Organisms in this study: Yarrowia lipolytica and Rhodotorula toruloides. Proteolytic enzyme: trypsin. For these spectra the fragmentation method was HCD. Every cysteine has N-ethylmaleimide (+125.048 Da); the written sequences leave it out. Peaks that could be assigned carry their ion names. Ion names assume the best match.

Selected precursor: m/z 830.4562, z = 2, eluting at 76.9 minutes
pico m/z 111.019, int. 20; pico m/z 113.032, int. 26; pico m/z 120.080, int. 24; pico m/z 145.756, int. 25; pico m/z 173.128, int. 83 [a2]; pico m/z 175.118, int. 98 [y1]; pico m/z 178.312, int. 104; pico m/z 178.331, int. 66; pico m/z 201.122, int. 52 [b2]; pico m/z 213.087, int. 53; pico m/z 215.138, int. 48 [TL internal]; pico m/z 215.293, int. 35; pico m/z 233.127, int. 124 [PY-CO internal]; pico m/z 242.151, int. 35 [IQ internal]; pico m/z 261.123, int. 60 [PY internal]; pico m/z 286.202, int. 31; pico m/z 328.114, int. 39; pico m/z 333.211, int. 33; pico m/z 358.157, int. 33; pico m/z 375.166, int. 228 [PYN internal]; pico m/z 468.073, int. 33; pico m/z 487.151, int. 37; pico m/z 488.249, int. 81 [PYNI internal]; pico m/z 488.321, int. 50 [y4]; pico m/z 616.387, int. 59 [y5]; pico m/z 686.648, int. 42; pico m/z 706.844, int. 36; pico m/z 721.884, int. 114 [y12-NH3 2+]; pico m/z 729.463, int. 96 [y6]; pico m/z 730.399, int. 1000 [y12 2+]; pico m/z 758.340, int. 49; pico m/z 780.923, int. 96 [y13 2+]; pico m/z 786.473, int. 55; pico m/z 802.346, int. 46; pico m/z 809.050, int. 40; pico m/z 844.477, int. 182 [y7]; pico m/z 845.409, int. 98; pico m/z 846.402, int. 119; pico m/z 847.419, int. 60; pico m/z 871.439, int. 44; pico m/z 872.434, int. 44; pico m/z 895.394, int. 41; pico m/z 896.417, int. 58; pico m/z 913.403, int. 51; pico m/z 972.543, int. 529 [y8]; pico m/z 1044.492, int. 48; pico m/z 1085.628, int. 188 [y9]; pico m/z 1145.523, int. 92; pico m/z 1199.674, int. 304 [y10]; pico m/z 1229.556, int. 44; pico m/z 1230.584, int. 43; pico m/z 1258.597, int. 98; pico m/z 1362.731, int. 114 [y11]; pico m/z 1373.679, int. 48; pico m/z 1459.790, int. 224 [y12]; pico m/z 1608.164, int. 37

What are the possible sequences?
VTPYNIQDLQTLVR
P(correct): 0.99